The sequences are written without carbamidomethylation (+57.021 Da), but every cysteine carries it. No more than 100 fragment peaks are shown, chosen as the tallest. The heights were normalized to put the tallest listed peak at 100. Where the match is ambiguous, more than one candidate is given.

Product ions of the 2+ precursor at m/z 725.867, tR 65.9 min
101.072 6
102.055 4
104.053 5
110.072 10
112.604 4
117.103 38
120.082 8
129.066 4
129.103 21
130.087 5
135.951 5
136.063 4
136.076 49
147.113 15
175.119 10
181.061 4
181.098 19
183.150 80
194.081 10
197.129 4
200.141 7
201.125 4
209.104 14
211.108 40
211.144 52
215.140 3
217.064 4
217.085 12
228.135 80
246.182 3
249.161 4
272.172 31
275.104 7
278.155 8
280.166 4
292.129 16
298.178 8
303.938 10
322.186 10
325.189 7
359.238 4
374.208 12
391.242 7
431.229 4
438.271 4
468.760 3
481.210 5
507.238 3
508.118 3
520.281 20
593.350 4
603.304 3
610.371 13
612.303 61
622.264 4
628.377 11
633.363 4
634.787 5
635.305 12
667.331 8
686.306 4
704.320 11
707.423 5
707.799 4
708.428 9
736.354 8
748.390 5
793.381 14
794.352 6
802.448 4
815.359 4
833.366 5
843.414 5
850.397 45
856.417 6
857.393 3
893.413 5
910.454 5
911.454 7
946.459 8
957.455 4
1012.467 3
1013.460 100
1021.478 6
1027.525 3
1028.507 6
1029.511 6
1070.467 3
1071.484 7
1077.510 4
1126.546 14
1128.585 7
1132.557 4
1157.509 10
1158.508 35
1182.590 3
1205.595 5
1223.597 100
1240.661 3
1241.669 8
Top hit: VQPIYGGTN[Deamidated]EIMK
Assignment confidence: 99%
Chemical formula: C64H103N15O21S; Calculated monoisotopic mass: 1449.7174 Da; Backbone bonds with an ion: 11 of 12; Protein match: Long-chain specific acyl-CoA dehydrogenase, mitochondrial (Acadl, P51174); Protein's organism: Mus musculus
Peak annotations: {"Q immonium": 101.072, "E immonium": 102.055, "M immonium": 104.053, "y1-H2O": 129.103, "y1-NH3": 130.087, "Y immonium": 136.076, "y1": 147.113, "int PI-CO": 183.150, "a2": 200.141, "b2-NH3": 211.108, "int PI": 211.144, "b2": 228.135, "y2": 278.155, "b3": 325.189, "y3-NH3": 374.208, "y3": 391.242, "int PIYG": 431.229, "b4": 438.271, "y9++": 507.238, "y4": 520.281, "y11-H2O++": 603.304, "y11++": 612.303, "y5": 635.305, "y12-H2O++": 667.331, "y6": 736.354, "y7": 793.381, "y8-NH3": 833.366, "y8": 850.397, "y9": 1013.460, "y10": 1126.546, "y11-H2O": 1205.595, "y11": 1223.597}

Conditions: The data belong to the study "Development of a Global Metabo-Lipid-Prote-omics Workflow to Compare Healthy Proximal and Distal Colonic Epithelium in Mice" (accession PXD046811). Sample from Mus musculus. The sample: genotype: wild type; health: healthy. The sample was digested using trypsin. Recorded with HCD fragmentation (instrument: Q Exactive HF-X).